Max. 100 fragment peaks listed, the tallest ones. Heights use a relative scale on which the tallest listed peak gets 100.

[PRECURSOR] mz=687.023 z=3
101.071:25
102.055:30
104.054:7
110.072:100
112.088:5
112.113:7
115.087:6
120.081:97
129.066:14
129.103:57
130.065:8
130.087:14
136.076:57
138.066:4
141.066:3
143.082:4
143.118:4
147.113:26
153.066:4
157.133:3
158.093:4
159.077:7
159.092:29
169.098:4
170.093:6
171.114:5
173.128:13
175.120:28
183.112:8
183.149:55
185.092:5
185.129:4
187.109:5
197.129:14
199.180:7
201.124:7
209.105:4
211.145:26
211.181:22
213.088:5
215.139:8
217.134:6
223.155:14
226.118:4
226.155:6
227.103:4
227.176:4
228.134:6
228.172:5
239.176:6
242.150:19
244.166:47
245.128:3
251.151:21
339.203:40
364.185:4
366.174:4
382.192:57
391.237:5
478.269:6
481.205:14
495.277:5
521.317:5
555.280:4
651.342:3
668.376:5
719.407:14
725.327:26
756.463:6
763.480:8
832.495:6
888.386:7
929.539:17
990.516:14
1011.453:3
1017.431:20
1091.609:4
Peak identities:
mz,ion
101.071,immonium Q
102.055,immonium E
104.054,immonium M
110.072,immonium H
120.081,immonium F
129.103,y1-H2O
130.087,y1-NH3
136.076,immonium Y
147.113,y1
173.128,internal LS-CO
183.112,internal LS-H2O
183.149,internal LP-CO
201.124,internal LS
211.145,internal LP
217.134,a2
223.155,internal LH-CO
226.155,y2-H2O
242.150,internal LQ
244.166,y2
245.128,b2
251.151,internal LH
339.203,internal PLQ
364.185,b3-H2O
382.192,b3
391.237,y3
478.269,y4
481.205,internal HIDD
495.277,b4
719.407,y6
725.327,b6
832.495,y7
888.386,b7
929.539,y8
1017.431,b8
Sequence: MLHIDDYELPLQLSFPK 99%
Molecular formula: C96H147N21O27S; Theoretical neutral mass: 2058.0496 Da; Explained intensity: 74%; Cleavages seen: 13 of 16; Protein: Dipeptidyl peptidase like 10 (DPP10, A0ABI7WS91); Position in protein: 580-596; Taxon: Felis catus; Observed mass: 2058.047 Da; Stretches of unproven order: M1-L2, Q12-L13

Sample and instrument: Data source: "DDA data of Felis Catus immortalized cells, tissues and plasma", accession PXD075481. organism=Felis catus. Sample details: material: brain tissue; health: healthy. Protease for the digest: trypsin. Instrument: Q Exactive HF, HCD.